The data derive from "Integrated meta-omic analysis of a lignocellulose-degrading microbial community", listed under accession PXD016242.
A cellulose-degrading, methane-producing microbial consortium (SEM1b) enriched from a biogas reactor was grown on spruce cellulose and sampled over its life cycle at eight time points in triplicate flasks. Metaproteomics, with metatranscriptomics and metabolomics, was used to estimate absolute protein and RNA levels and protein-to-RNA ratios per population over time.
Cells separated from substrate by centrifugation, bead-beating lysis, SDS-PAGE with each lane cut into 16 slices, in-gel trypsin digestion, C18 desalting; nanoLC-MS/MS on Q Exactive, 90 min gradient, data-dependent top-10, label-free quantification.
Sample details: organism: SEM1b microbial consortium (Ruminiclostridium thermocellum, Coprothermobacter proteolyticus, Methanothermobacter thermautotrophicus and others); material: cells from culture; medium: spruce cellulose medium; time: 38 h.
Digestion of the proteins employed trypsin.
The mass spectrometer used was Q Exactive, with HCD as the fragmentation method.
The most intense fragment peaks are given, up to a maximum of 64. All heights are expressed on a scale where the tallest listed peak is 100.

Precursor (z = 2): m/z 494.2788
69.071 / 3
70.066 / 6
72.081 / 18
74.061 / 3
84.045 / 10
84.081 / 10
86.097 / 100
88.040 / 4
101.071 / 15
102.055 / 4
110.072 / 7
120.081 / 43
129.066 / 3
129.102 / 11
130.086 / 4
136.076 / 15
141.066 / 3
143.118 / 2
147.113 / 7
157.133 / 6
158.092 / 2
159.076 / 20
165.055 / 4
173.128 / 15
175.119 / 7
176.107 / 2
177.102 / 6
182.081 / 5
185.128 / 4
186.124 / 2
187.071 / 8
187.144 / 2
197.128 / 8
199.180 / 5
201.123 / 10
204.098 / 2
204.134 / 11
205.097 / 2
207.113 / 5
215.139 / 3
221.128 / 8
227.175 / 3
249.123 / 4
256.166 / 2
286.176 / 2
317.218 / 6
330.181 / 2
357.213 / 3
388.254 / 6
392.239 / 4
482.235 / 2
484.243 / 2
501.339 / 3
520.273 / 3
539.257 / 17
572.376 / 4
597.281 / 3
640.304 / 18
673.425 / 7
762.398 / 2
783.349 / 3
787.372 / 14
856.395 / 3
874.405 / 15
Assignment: DAQTALAIGK, 99%
Modifications: none | Molecular formula: C42H74N12O15 | Calculated monoisotopic mass: 986.5397 Da | Share of listed intensity explained: 46% | Backbone bonds with an ion: 8 of 9 | Source protein: Transcriptional regulator CdaR (Cst_c03590, L7VPA1) | Position in protein: 236-245 | Protein's organism: Thermoclostridium stercorarium
What each peak is:
- imm L/I, 86.10
- a2, 159.08
- imm Q, 101.07
- y2, 204.13
- y1-H2O, 129.10
- imm Q-NH3, 84.05
- imm K-NH3, 84.08
- b2, 187.07
- y1, 147.11
- y7, 673.43
- y4, 388.25
- y3, 317.22
- y1-NH3, 130.09
- y8-H2O^2, 392.24
- y6, 572.38
- a1, 88.04
- internal TALA, 357.21
- y5, 501.34
- imm T, 74.06
- y2-H2O, 186.12
- internal ALA, 256.17
- internal TAL, 286.18